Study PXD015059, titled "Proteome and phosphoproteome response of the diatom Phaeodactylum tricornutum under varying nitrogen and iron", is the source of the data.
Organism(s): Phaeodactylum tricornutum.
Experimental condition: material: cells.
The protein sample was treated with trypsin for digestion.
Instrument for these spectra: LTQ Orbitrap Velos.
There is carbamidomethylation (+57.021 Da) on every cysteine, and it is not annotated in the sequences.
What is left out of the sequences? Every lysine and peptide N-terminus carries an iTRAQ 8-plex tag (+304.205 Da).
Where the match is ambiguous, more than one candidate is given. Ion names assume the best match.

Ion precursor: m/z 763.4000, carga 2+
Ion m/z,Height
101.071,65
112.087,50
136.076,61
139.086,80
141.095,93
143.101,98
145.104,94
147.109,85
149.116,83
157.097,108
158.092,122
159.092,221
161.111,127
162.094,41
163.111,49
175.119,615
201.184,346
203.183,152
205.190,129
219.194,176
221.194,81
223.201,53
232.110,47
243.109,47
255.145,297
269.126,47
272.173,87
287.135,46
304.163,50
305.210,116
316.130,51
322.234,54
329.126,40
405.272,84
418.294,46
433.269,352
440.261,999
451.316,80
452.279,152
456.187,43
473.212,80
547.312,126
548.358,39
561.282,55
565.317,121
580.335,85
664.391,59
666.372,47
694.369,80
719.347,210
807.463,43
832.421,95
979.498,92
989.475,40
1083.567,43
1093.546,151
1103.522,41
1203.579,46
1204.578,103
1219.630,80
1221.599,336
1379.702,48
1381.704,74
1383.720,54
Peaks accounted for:
  175.12 y1
  433.27 b1
  159.09 immonium W
  719.35 y6
  1093.55 y9
  547.31 b2
  158.09 y1-NH3
  305.21 whole tag
  832.42 y7
  979.50 y8
  405.27 a1
  694.37 b3
  473.21 y3-NH3
  101.07 immonium Q
  561.28 y4
  112.09 immonium R-NH3
  304.16 y2
  287.14 y2-NH3
  807.46 b4
Call: QNFLGTAWER (prob. 99%)
PTMs: only the fixed ones | Intensity explained: 34% | Bond coverage: 7 of 9 | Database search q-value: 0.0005 | Source protein: Cold-shock domain-containing protein (PTTT1_LOCUS29359, A0A8J9X845) | Location: 117-126 | Species: Phaeodactylum tricornutum